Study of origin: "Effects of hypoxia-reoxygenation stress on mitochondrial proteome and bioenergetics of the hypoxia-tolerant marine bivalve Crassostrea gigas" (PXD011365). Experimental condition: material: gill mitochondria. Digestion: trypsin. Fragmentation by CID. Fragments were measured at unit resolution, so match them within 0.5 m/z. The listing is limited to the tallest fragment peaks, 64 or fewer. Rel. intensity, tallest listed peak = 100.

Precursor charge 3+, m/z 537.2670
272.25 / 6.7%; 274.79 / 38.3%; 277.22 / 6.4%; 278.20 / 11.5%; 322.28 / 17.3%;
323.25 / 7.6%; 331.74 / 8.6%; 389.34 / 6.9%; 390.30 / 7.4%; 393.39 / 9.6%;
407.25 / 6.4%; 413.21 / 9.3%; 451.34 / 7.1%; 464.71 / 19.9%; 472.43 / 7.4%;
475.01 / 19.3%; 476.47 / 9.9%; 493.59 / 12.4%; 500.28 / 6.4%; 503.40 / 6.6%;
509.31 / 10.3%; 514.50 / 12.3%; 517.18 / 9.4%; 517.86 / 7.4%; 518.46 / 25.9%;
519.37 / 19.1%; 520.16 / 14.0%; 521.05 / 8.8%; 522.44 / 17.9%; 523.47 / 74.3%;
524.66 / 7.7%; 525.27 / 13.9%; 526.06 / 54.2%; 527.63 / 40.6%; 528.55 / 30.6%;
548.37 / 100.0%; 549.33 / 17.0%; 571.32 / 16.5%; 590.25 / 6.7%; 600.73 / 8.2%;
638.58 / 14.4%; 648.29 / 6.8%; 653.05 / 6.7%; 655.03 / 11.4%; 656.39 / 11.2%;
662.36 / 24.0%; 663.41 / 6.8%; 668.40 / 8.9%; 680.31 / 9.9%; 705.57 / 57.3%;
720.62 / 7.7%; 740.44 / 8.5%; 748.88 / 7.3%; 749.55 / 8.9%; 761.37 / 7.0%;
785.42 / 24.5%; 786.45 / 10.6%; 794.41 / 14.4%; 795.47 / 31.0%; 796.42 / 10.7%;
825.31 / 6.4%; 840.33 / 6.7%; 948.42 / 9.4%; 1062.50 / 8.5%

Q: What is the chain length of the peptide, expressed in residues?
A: 13 residues long.

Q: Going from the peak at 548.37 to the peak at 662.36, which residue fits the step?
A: The observed gap, 113.99, agrees with the residue mass of asparagine (N), 114.04.

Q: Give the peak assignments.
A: b(5)++ (272.25), y(4)++ (274.79), y(2) (322.28), y(5)++ (331.74), b(7)++ (393.39), y(6)++ (413.21), y(3) (451.34), b(8)++ (475.01), b(5)-H2O or y(8)-H2O++ (525.27), y(4) (548.37), y(4) iso1 (549.33), b(10)-H2O++ (571.32), b(6) (656.39), y(5) (662.36), y(5) iso1 (663.41), y(11)++ (720.62), y(12)++ (748.88), b(7) (785.42), b(7) iso1 (786.45), y(6) (825.31), b(8) (948.42), b(9) (1062.50)

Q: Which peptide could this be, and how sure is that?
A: LGDKEIEYNPEFR [near certain]

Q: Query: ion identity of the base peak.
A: The peak at m/z 548.37 comes from y(4), that is, the last 4 residues (PEFR), charge 1+.